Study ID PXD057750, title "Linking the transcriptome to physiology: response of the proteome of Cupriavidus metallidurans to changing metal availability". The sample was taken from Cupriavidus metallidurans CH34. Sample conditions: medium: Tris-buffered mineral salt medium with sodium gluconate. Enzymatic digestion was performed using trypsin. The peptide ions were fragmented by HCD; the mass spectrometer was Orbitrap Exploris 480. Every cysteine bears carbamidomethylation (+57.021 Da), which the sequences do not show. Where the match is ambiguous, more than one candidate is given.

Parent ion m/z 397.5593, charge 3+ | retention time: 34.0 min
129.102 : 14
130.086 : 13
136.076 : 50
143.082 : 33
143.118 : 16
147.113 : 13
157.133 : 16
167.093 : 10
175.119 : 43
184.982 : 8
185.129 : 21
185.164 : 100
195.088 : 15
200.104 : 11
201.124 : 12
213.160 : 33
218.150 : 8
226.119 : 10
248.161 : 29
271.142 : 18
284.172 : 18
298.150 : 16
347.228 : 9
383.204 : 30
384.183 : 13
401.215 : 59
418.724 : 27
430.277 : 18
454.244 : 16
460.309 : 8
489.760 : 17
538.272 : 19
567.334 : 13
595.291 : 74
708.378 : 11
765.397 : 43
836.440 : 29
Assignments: 143.082: internal AA; 157.133: internal LA-CO; 167.093: internal GH-CO; 175.119: y1; 185.129: internal LA; 185.164: a2; 195.088: internal GH; 200.104: internal AAG; 213.160: b2; 271.142: internal AAAG; 298.150: y5++; 383.204: y7++; 384.183: y3-NH3; 401.215: y3; 418.724: y8++; 454.244: y9++; 489.760: y10++; 538.272: y4; 595.291: y5; 708.378: y6; 765.397: y7; 836.440: y8
Match: VLAAAGIGHPER
Probability: 0.99
Close rivals: n/a
Modified residues: none
Formula: C52H87N17O15
Calculated monoisotopic mass: 1189.6568 Da
Error: -0.6 ppm
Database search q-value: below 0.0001